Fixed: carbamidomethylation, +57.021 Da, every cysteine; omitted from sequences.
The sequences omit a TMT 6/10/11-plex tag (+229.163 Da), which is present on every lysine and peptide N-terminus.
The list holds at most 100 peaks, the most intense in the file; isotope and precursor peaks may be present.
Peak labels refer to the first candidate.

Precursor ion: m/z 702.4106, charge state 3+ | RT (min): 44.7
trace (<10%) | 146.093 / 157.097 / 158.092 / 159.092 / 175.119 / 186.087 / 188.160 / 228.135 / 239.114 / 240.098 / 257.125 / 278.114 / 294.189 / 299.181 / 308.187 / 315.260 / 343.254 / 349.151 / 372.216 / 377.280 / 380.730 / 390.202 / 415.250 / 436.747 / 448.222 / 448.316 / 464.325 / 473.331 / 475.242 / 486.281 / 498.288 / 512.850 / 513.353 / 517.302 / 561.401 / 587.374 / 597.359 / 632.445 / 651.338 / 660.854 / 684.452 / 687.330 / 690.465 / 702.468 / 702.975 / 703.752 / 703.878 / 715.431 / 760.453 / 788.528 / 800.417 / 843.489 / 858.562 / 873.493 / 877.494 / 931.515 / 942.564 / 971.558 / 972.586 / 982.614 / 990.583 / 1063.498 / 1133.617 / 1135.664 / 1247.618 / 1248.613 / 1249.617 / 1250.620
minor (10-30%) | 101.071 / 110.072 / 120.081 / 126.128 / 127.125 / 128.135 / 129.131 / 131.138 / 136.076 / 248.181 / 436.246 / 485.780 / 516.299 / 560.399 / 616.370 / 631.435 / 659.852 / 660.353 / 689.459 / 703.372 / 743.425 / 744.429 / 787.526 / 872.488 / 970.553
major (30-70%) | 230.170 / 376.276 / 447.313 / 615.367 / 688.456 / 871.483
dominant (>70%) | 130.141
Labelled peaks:
101.07 → Imm-Q
126.13 → reporter ion
127.13 → reporter ion
128.14 → reporter ion
129.13 → reporter ion
130.14 → reporter ion
131.14 → reporter ion
136.08 → Imm-Y
157.10 → int(VG)
158.09 → int(NA-CO)
186.09 → int(NA)
228.14 → int(VQ)
230.17 → cleaved tag
257.13 → int(QQ)
278.11 → int(YN)
349.15 → int(YNA)
376.28 → y1
377.28 → y1 iso1
415.25 → b2
447.31 → y2
448.22 → int(VYNA)
448.32 → y2 iso1
498.29 → b3-H2O
516.30 → b3
517.30 → b3 iso1
560.40 → y3
561.40 → y3 iso1
587.37 → a4
597.36 → b4-H2O
615.37 → b4
616.37 → b4 iso1
631.44 → y4
688.46 → y5
689.46 → y5 iso1
690.47 → y5 iso2
715.43 → a5
743.43 → b5
744.43 → b5 iso1
787.53 → y6
788.53 → y6 iso1
843.49 → a6
858.56 → y7
871.48 → b6
872.49 → b6 iso1
873.49 → b6 iso2
942.56 → a7
970.55 → b7
971.56 → b7 iso1
1133.62 → b8
1135.66 → y9
Leading candidate: GQTVQQVYNAVGALAK
Probability: 99%
Mods: only the fixed ones; Formula: C88[13C]8H159N23[15N]2O27; Calculated mass: 2104.2046 Da; Intensity explained: 71%; Bond coverage: 14 of 15; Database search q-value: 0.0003; Precursor neutral mass: 2104.210 Da

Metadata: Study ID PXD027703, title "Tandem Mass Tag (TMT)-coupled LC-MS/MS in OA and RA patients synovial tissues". The sample under study is from Homo sapiens. Conditions of this sample: run type: fraction series; material: synovial tissue; mixed groups: rheumatoid arthritis pools and osteoarthritis pools; extract: high pH reversed-phase peptide fraction. The proteins were cleaved with trypsin. How were the spectra acquired? On Q Exactive, using HCD.